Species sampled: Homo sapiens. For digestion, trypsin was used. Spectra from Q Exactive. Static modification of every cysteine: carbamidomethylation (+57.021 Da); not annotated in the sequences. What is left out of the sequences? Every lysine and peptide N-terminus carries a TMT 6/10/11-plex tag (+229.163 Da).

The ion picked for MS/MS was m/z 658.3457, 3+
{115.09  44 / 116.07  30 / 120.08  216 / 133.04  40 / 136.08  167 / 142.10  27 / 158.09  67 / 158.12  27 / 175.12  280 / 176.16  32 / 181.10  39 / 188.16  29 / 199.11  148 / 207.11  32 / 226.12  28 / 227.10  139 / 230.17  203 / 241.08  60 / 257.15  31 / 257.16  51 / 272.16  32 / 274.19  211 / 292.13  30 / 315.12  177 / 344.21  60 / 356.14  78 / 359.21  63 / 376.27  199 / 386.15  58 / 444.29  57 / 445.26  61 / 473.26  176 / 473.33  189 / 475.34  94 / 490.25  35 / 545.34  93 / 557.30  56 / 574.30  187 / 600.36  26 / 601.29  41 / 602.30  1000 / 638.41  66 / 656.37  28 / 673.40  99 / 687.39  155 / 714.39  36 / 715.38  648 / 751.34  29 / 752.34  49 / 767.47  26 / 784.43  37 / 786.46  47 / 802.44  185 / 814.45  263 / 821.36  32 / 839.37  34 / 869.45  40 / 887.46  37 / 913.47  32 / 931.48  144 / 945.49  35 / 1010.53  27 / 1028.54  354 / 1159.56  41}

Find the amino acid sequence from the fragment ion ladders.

Precursor: m/z 658.3457; charge: 3+; neutral mass: 1972.015 Da.

y ions in order from the C-terminus, measured from water plus a proton (19.018):
y1 175.12: +156.10 = R
y2 274.19: +99.07 = V
y4 444.29: +170.10 = a gap that could be A + V, or G + L/I
y5 545.34: +101.05 = T
y6 673.40: +128.06 = Q
y7 802.44: +129.04 = E
y8 931.48: +129.04 = E
y9 1028.54: +97.06 = P
Remainder from the last y ion to MH+: 944.48 = a stretch of undetermined residues

b ions, from the N-terminus, starting at a proton (1.007):
b1 344.21: +343.20 = N with the terminal +229.16
b2 473.26: +129.05 = E
b3 602.30: +129.04 = E
b4 715.38: +113.08 = L/I
b5 814.45: +99.07 = V
b6 945.49: +131.04 = M

From these steps alone: NEELVMPEEQT[170.10 Da]VR. L is written for L/I.

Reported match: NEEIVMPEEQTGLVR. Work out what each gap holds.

170.10: GL, 170.106 by calculation
Calculated mass 1972.014 Da; observed 1972.015 Da.

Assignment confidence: 99%
Identified fragments:
m/z 602.30: b3
m/z 715.38: b4
m/z 1028.54: y9
m/z 175.12: y1
m/z 814.45: b5
m/z 274.19: y2
m/z 230.17: cleaved tag
m/z 574.30: a3
m/z 802.44: y7
m/z 473.26: b2
m/z 687.39: a4
m/z 199.11: int PE-CO
m/z 931.48: y8
m/z 227.10: int PE
m/z 673.40: y6
m/z 545.34: y5
m/z 356.14: int PEE
m/z 158.09: y1-NH3
m/z 445.26: a2
m/z 344.21: b1
m/z 444.29: y4
m/z 257.16: y2-NH3
m/z 784.43: y7-H2O
m/z 945.49: b6
m/z 272.16: int TGL
m/z 913.47: y8-H2O
m/z 656.37: y6-NH3
m/z 1010.53: y9-H2O